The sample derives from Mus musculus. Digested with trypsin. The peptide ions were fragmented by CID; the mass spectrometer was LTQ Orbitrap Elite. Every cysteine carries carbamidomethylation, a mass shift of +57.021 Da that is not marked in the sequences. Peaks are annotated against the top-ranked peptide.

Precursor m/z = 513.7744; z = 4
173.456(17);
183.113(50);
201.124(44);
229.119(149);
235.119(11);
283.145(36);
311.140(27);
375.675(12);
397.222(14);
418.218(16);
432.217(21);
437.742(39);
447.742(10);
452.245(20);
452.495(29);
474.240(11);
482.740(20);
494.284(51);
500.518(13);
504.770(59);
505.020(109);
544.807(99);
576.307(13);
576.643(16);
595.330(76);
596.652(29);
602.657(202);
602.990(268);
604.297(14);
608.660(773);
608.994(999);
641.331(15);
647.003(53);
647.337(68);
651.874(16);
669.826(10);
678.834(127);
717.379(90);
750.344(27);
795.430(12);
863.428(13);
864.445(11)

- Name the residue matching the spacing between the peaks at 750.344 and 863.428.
  Gap: 113.084 | Match: leucine or isoleucine (L/I) | Residue mass: 113.084

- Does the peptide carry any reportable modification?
  Modifications to report: none.

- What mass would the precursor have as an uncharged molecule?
  M = (m/z − 1.00728) × 4 = 2051.068 Da.

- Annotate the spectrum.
  - 608.99: y16^3 iso1
- 608.66: y16^3
- 229.12: b2
- 544.81: y9^2
- 595.33: y10^2
- 647.34: y17^3 iso1
- 647.00: y17^3
- 494.28: y8^2
- 201.12: a2
- 437.74: y7^2
- 750.34: b7
- 432.22: b8^2
- 482.74: b9^2
- 651.87: y11^2
- 576.64: y15^3 iso1
- 397.22: y10^3
- 576.31: y15^3
- 863.43: b8
- 795.43: y14^2
- 375.68: b7^2

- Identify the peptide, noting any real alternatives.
  - LDPHTGELTTLSVLDRER, probability 0.99

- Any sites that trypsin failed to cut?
  Yes; the enzyme missed 1, after R16.

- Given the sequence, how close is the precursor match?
  With a calculated m/z of 513.7735, the error comes to +1.8 ppm.

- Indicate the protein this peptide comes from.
  Protocadherin Fat 2 (Fat2, Q5F226), residues 3062 to 3079.

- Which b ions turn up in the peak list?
  b2, b7, b8 and b9.